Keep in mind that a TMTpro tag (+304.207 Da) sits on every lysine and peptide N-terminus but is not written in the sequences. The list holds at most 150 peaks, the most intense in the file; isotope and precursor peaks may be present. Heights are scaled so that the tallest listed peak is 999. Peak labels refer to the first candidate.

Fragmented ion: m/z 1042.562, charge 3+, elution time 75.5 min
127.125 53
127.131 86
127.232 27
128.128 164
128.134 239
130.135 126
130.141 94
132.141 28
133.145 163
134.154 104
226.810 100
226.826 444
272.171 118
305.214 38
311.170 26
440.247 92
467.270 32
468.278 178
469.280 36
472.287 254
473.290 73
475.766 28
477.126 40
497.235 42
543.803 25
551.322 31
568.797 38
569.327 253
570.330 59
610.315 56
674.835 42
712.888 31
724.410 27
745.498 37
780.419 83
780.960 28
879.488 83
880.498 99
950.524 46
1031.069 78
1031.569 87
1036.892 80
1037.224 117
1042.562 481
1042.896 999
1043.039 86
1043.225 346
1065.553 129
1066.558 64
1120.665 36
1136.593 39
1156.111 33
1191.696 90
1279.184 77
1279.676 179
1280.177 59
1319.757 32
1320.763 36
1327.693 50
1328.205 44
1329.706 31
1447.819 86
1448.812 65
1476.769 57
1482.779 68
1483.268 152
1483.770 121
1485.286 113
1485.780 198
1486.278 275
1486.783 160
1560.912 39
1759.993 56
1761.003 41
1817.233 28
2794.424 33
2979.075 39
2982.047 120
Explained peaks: 272.171: y2 | 472.287: y4 | 1120.665: y7 | 1191.696: y8 | 1319.757: y9 | 1447.819: y10 | 724.410: y10²⁺ | 1560.912: y11 | 780.960: y11²⁺ | 1759.993: y13 | 880.498: y13²⁺ | 1031.069: y16²⁺ | 1279.184: y21²⁺ | 1329.706: y22²⁺ | 468.278: b1 | 569.327: b2 | 780.419: b4 | 879.488: b5 | 950.524: b6 | 1065.553: b7 | 1136.593: b8 | 1327.693: b19²⁺ | 551.322: b2-H2O | 1036.892: parent-NH3³⁺ | 1042.562: parent³⁺ | 311.170: internal PNV | 497.235: internal PNVAD | 305.214: intact tag | 127.125: reporter | 127.131: reporter | 128.128: reporter | 128.134: reporter | 130.135: reporter | 130.141: reporter | 132.141: reporter | 133.145: reporter | 134.154: reporter | 469.280: b1+i | 473.290: y4+i | 570.330: b2+i | 1031.569: y16²⁺+i | 1037.224: parent-NH3³⁺+i | 1042.896: parent³⁺+i | 1043.225: parent³⁺+2i | 1066.558: b7+i | 1279.676: y21²⁺+i | 1280.177: y21²⁺+2i | 1320.763: y9+i | 1328.205: b19²⁺+i | 1448.812: y10+i | 1761.003: y13+i
Putative IDs:
- YTPNVADATEAQIQQATKDSIPR [0.99]
Mods: only the fixed ones | Explained intensity: 70% | Bonds covered: 15 of 22 | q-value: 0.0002 | Order not fixed by the main ion series: P3-N4, T9-E10, A11-Q12, T17-D19, S20-I21, P22-R23

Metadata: Proteins were cut into peptides with trypsin. Instrument | Orbitrap Fusion Lumos.